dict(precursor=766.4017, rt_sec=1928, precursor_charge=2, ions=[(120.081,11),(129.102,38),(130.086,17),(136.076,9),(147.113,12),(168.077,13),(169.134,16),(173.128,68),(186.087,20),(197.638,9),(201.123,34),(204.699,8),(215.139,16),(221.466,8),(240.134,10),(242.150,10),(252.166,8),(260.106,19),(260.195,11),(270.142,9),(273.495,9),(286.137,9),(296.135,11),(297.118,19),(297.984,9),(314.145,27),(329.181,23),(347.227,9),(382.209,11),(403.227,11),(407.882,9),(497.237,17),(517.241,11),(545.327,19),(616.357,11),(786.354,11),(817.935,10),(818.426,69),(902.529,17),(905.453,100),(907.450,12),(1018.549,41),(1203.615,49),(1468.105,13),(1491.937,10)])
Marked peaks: 147.113 is y1, 260.195 is y2, 347.227 is y3, 818.426 is y8, 905.453 is y9, 1018.549 is y10, 1203.615 is y12, 201.123 is b2, 329.181 is b3, 129.102 is y1-H2O, 130.086 is y1-NH3, 497.237 is b5-NH3, 173.128 is a2, 186.087 is int QG, 242.150 is int LQ, 314.145 is int QGQ
Best match: SLQGQISPSEASSLK
Confidence in the match: 99%
Elemental formula: C64H110N18O25
Monoisotopic mass: 1530.7890 Da
Precursor error: -0.1 ppm
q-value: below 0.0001
Organism: Diaphorina citri
Precursor neutral mass: 1530.789 Da

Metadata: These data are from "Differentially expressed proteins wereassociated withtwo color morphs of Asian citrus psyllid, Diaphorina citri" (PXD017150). The sample originates from Diaphorina citri. The digestion used trypsin. Acquisition instrument: Q Exactive.